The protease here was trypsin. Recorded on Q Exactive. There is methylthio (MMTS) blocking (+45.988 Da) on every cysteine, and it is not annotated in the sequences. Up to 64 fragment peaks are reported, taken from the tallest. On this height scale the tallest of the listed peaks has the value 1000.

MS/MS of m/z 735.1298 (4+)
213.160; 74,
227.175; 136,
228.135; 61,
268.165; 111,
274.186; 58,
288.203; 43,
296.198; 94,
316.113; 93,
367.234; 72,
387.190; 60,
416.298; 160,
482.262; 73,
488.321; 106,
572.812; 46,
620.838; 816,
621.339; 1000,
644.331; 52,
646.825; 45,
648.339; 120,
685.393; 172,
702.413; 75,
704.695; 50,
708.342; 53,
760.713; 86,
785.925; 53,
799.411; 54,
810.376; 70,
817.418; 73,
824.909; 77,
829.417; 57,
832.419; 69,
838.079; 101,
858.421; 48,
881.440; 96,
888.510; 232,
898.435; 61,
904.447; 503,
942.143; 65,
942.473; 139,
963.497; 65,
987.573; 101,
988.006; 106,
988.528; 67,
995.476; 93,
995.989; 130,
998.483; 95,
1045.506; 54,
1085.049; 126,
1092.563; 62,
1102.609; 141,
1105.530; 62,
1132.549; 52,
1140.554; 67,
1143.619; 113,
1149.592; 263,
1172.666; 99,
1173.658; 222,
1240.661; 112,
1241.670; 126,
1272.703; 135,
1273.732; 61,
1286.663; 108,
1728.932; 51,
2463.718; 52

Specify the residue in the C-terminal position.
R (arginine).

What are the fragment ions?
y24(3+) (904.447); y10 (1149.592); y3 (416.298); y25(3+) isotope (942.473); b2 (227.175); y19(2+) (1085.049); y11 (1286.663); y17(2+) (988.006); int. AED (316.113); y14(2+) (824.909); b15-18(2+) (817.418); y20-17(2+) (1140.554); b9 (963.497); y25(3+) (942.143); y9 (1092.563); y21(3+) (799.411); y18(3+) (704.695); y2 (288.203)

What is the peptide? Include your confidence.
LIAEDVQGHNVLTNFHGMDLTTDKLR (99%)

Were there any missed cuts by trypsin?
The number of missed sites is 1: after K24.

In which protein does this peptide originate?
Small ribosomal subunit protein eS1 (LOC103515015, A0A3Q0JA89), residues 90 to 115.